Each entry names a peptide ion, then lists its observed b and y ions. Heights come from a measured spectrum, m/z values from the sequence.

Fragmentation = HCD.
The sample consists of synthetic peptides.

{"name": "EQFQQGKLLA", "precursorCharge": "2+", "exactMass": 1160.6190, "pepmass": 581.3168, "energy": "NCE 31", "ms2": [
  {"x": 203.139, "I": 64, "assignment": "y2"},
  {"x": 258.108, "I": 100, "assignment": "b2"},
  {"x": 316.223, "I": 10, "assignment": "y3"},
  {"x": 405.177, "I": 16, "assignment": "b3"},
  {"x": 423.709, "I": 10, "assignment": "b7^2+"},
  {"x": 444.318, "I": 13, "assignment": "y4"},
  {"x": 480.251, "I": 7, "assignment": "b8^2+"},
  {"x": 501.340, "I": 64, "assignment": "y5"},
  {"x": 533.235, "I": 10, "assignment": "b4"},
  {"x": 629.398, "I": 39, "assignment": "y6"},
  {"x": 661.294, "I": 19, "assignment": "b5"},
  {"x": 718.315, "I": 12, "assignment": "b6"},
  {"x": 757.457, "I": 20, "assignment": "y7"},
  {"x": 846.410, "I": 26, "assignment": "b7"},
  {"x": 904.525, "I": 67, "assignment": "y8"},
  {"x": 959.495, "I": 88, "assignment": "b8"}
]}

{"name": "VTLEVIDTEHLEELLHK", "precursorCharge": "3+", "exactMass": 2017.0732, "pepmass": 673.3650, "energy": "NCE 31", "ms2": [
  {"x": 147.113, "I": 12, "assignment": "y1"},
  {"x": 201.123, "I": 82, "assignment": "b2"},
  {"x": 284.172, "I": 54, "assignment": "y2"},
  {"x": 314.207, "I": 5, "assignment": "b3"},
  {"x": 397.256, "I": 18, "assignment": "y3"},
  {"x": 443.250, "I": 29, "assignment": "b4"},
  {"x": 509.788, "I": 16, "assignment": "y8^2+"},
  {"x": 510.340, "I": 10, "assignment": "y4"},
  {"x": 542.318, "I": 4, "assignment": "b5"},
  {"x": 574.309, "I": 4, "assignment": "y9^2+"},
  {"x": 624.833, "I": 22, "assignment": "y10^2+"},
  {"x": 625.835, "I": 6, "assignment": "b11^2+"},
  {"x": 639.382, "I": 10, "assignment": "y5"},
  {"x": 682.346, "I": 54, "assignment": "y11^2+"},
  {"x": 738.888, "I": 94, "assignment": "y12^2+"},
  {"x": 768.425, "I": 22, "assignment": "y6"},
  {"x": 770.429, "I": 3, "assignment": "b7"},
  {"x": 788.422, "I": 100, "assignment": "y13^2+"},
  {"x": 852.944, "I": 89, "assignment": "y14^2+"},
  {"x": 881.509, "I": 25, "assignment": "y7"},
  {"x": 909.486, "I": 84, "assignment": "y15^2+"},
  {"x": 960.010, "I": 31, "assignment": "y16^2+"},
  {"x": 1018.568, "I": 28, "assignment": "y8"},
  {"x": 1147.611, "I": 11, "assignment": "y9"},
  {"x": 1248.658, "I": 14, "assignment": "y10"},
  {"x": 1250.663, "I": 3, "assignment": "b11"},
  {"x": 1363.685, "I": 25, "assignment": "y11"},
  {"x": 1476.769, "I": 12, "assignment": "y12"},
  {"x": 1575.838, "I": 3, "assignment": "y13"}
]}

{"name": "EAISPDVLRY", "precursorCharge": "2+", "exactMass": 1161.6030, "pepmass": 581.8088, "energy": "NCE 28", "ms2": [
  {"x": 182.081, "I": 2, "assignment": "y1"},
  {"x": 201.087, "I": 30, "assignment": "b2"},
  {"x": 314.171, "I": 10, "assignment": "b3"},
  {"x": 338.182, "I": 4, "assignment": "y2"},
  {"x": 381.711, "I": 48, "assignment": "y6^2+"},
  {"x": 401.203, "I": 6, "assignment": "b4"},
  {"x": 425.227, "I": 24, "assignment": "y7^2+"},
  {"x": 451.266, "I": 7, "assignment": "y3"},
  {"x": 550.335, "I": 10, "assignment": "y4"},
  {"x": 665.362, "I": 9, "assignment": "y5"},
  {"x": 762.414, "I": 100, "assignment": "y6"},
  {"x": 849.446, "I": 74, "assignment": "y7"},
  {"x": 962.531, "I": 17, "assignment": "y8"}
]}

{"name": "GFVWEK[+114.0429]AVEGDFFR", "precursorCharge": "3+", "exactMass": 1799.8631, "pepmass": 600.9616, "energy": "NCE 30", "ms2": [
  {"x": 175.119, "I": 10, "assignment": "y1"},
  {"x": 205.097, "I": 48, "assignment": "b2"},
  {"x": 304.166, "I": 20, "assignment": "b3"},
  {"x": 322.187, "I": 13, "assignment": "y2"},
  {"x": 431.216, "I": 1, "assignment": "b6^2+"},
  {"x": 435.211, "I": 2, "assignment": "y7^2+"},
  {"x": 466.735, "I": 1, "assignment": "b7^2+"},
  {"x": 469.256, "I": 25, "assignment": "y3"},
  {"x": 490.245, "I": 5, "assignment": "b4"},
  {"x": 516.269, "I": 1, "assignment": "b8^2+"},
  {"x": 584.283, "I": 12, "assignment": "y4"},
  {"x": 591.799, "I": 24, "assignment": "y9^2+"},
  {"x": 619.287, "I": 7, "assignment": "b5"},
  {"x": 641.304, "I": 77, "assignment": "y5"},
  {"x": 656.320, "I": 12, "assignment": "y10^2+"},
  {"x": 740.349, "I": 4, "assignment": "b12^2+"},
  {"x": 749.360, "I": 36, "assignment": "y11^2+"},
  {"x": 770.347, "I": 100, "assignment": "y6"},
  {"x": 798.894, "I": 11, "assignment": "y12^2+"},
  {"x": 861.425, "I": 3, "assignment": "b6"},
  {"x": 869.415, "I": 34, "assignment": "y7"},
  {"x": 932.462, "I": 15, "assignment": "b7"},
  {"x": 940.452, "I": 38, "assignment": "y8"},
  {"x": 1031.531, "I": 3, "assignment": "b8"},
  {"x": 1182.590, "I": 10, "assignment": "y9"},
  {"x": 1311.633, "I": 5, "assignment": "y10"}
]}

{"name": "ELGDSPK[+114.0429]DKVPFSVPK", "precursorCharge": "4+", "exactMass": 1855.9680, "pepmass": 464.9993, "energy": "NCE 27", "ms2": [
  {"x": 147.113, "I": 14, "assignment": "y1"},
  {"x": 172.121, "I": 2, "assignment": "y3^2+"},
  {"x": 243.134, "I": 5, "assignment": "b2"},
  {"x": 244.166, "I": 100, "assignment": "y2"},
  {"x": 337.697, "I": 79, "assignment": "y6^2+"},
  {"x": 343.234, "I": 8, "assignment": "y3"},
  {"x": 387.231, "I": 5, "assignment": "y7^2+"},
  {"x": 420.243, "I": 5, "assignment": "y10^3+"},
  {"x": 430.266, "I": 46, "assignment": "y4"},
  {"x": 451.279, "I": 3, "assignment": "y8^2+"},
  {"x": 452.594, "I": 34, "assignment": "y11^3+"},
  {"x": 481.605, "I": 18, "assignment": "y12^3+"},
  {"x": 508.792, "I": 9, "assignment": "y9^2+"},
  {"x": 519.947, "I": 7, "assignment": "y13^3+"},
  {"x": 538.954, "I": 10, "assignment": "y14^3+"},
  {"x": 577.334, "I": 22, "assignment": "y5"},
  {"x": 592.301, "I": 3, "assignment": "b10^2+"},
  {"x": 629.861, "I": 7, "assignment": "y10^2+"},
  {"x": 640.828, "I": 2, "assignment": "b11^2+"},
  {"x": 674.387, "I": 95, "assignment": "y6"},
  {"x": 678.388, "I": 39, "assignment": "y11^2+"},
  {"x": 721.904, "I": 20, "assignment": "y12^2+"},
  {"x": 773.456, "I": 5, "assignment": "y7"},
  {"x": 779.417, "I": 6, "assignment": "y13^2+"}
]}

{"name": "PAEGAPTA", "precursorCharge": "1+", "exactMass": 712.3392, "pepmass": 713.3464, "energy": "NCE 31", "ms2": [
  {"x": 169.097, "I": 39, "assignment": "b2"},
  {"x": 191.103, "I": 8, "assignment": "y2"},
  {"x": 288.155, "I": 95, "assignment": "y3"},
  {"x": 298.140, "I": 53, "assignment": "b3"},
  {"x": 355.161, "I": 43, "assignment": "b4"},
  {"x": 359.193, "I": 9, "assignment": "y4"},
  {"x": 426.198, "I": 100, "assignment": "b5"},
  {"x": 523.251, "I": 10, "assignment": "b6"}
]}

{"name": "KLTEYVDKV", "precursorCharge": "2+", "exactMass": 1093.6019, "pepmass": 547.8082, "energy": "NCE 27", "ms2": [
  {"x": 118.086, "I": 10, "assignment": "y1"},
  {"x": 242.186, "I": 21, "assignment": "b2"},
  {"x": 246.181, "I": 37, "assignment": "y2"},
  {"x": 343.234, "I": 6, "assignment": "b3"},
  {"x": 361.208, "I": 22, "assignment": "y3"},
  {"x": 460.277, "I": 7, "assignment": "y4"},
  {"x": 472.277, "I": 10, "assignment": "b4"},
  {"x": 489.269, "I": 12, "assignment": "b8^2+"},
  {"x": 623.340, "I": 21, "assignment": "y5"},
  {"x": 635.340, "I": 16, "assignment": "b5"},
  {"x": 734.408, "I": 49, "assignment": "b6"},
  {"x": 752.383, "I": 13, "assignment": "y6"},
  {"x": 849.435, "I": 100, "assignment": "b7"},
  {"x": 853.430, "I": 93, "assignment": "y7"},
  {"x": 966.514, "I": 69, "assignment": "y8"},
  {"x": 977.530, "I": 21, "assignment": "b8"}
]}

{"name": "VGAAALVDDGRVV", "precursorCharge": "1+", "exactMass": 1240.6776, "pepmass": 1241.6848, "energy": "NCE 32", "ms2": [
  {"x": 299.171, "I": 4, "assignment": "b4"},
  {"x": 370.208, "I": 12, "assignment": "b5"},
  {"x": 373.256, "I": 2, "assignment": "y3"},
  {"x": 430.277, "I": 100, "assignment": "y4"},
  {"x": 483.293, "I": 15, "assignment": "b6"},
  {"x": 545.304, "I": 66, "assignment": "y5"},
  {"x": 582.361, "I": 3, "assignment": "b7"},
  {"x": 660.331, "I": 5, "assignment": "y6"},
  {"x": 759.400, "I": 3, "assignment": "y7"},
  {"x": 1025.537, "I": 18, "assignment": "b11"},
  {"x": 1124.606, "I": 7, "assignment": "b12"},
  {"x": 1142.616, "I": 31, "assignment": "y12"}
]}

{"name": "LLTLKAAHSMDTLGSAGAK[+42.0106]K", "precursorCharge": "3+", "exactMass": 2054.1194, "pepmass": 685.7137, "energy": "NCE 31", "ms2": [
  {"x": 147.113, "I": 31, "assignment": "y1"},
  {"x": 227.175, "I": 38, "assignment": "b2"},
  {"x": 317.218, "I": 30, "assignment": "y2"},
  {"x": 328.223, "I": 18, "assignment": "b3"},
  {"x": 388.255, "I": 6, "assignment": "y3"},
  {"x": 445.277, "I": 10, "assignment": "y4"},
  {"x": 468.287, "I": 20, "assignment": "b9^2+"},
  {"x": 516.314, "I": 20, "assignment": "y5"},
  {"x": 591.321, "I": 40, "assignment": "b11^2+"},
  {"x": 603.346, "I": 9, "assignment": "y6"},
  {"x": 641.845, "I": 19, "assignment": "b12^2+"},
  {"x": 660.367, "I": 100, "assignment": "y7"},
  {"x": 672.832, "I": 7, "assignment": "y13^2+"},
  {"x": 698.387, "I": 17, "assignment": "b13^2+"},
  {"x": 743.870, "I": 16, "assignment": "y15^2+"},
  {"x": 773.452, "I": 40, "assignment": "y8"},
  {"x": 807.917, "I": 22, "assignment": "y16^2+"},
  {"x": 864.459, "I": 19, "assignment": "y17^2+"},
  {"x": 874.499, "I": 24, "assignment": "y9"},
  {"x": 914.983, "I": 71, "assignment": "y18^2+"},
  {"x": 989.526, "I": 37, "assignment": "y10"},
  {"x": 1120.567, "I": 10, "assignment": "y11"},
  {"x": 1207.599, "I": 16, "assignment": "y12"}
]}

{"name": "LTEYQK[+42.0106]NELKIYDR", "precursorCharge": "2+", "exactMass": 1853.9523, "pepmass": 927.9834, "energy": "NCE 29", "ms2": [
  {"x": 175.119, "I": 64, "assignment": "y1"},
  {"x": 215.139, "I": 22, "assignment": "b2"},
  {"x": 290.146, "I": 21, "assignment": "y2"},
  {"x": 344.182, "I": 29, "assignment": "b3"},
  {"x": 453.209, "I": 90, "assignment": "y3"},
  {"x": 507.245, "I": 13, "assignment": "b4"},
  {"x": 566.293, "I": 82, "assignment": "y4"},
  {"x": 610.835, "I": 15, "assignment": "y9^2+"},
  {"x": 635.304, "I": 11, "assignment": "b5"},
  {"x": 674.865, "I": 23, "assignment": "y10^2+"},
  {"x": 694.388, "I": 50, "assignment": "y5"},
  {"x": 756.396, "I": 97, "assignment": "y11^2+"},
  {"x": 805.409, "I": 10, "assignment": "b6"},
  {"x": 807.472, "I": 40, "assignment": "y6"},
  {"x": 820.918, "I": 68, "assignment": "y12^2+"},
  {"x": 871.441, "I": 60, "assignment": "y13^2+"},
  {"x": 919.452, "I": 54, "assignment": "b7"},
  {"x": 936.515, "I": 27, "assignment": "y7"},
  {"x": 1048.495, "I": 14, "assignment": "b8"},
  {"x": 1050.558, "I": 100, "assignment": "y8"},
  {"x": 1161.579, "I": 10, "assignment": "b9"},
  {"x": 1220.663, "I": 84, "assignment": "y9"},
  {"x": 1289.674, "I": 5, "assignment": "b10"},
  {"x": 1348.722, "I": 53, "assignment": "y10"},
  {"x": 1402.758, "I": 19, "assignment": "b11"},
  {"x": 1511.785, "I": 23, "assignment": "y11"},
  {"x": 1640.828, "I": 11, "assignment": "y12"},
  {"x": 1680.848, "I": 15, "assignment": "b13"}
]}

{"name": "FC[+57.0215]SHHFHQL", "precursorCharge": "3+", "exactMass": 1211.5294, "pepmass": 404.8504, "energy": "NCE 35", "ms2": [
  {"x": 132.102, "I": 57, "assignment": "y1"},
  {"x": 260.160, "I": 30, "assignment": "y2"},
  {"x": 308.106, "I": 22, "assignment": "b2"},
  {"x": 341.177, "I": 8, "assignment": "y5^2+"},
  {"x": 397.219, "I": 71, "assignment": "y3"},
  {"x": 409.706, "I": 15, "assignment": "y6^2+"},
  {"x": 453.222, "I": 13, "assignment": "y7^2+"},
  {"x": 477.195, "I": 25, "assignment": "b7^2+"},
  {"x": 532.197, "I": 13, "assignment": "b4"},
  {"x": 533.238, "I": 17, "assignment": "y8^2+"},
  {"x": 544.288, "I": 22, "assignment": "y4"},
  {"x": 669.256, "I": 100, "assignment": "b5"},
  {"x": 681.347, "I": 31, "assignment": "y5"},
  {"x": 816.325, "I": 18, "assignment": "b6"},
  {"x": 818.406, "I": 5, "assignment": "y6"},
  {"x": 905.438, "I": 3, "assignment": "y7"}
]}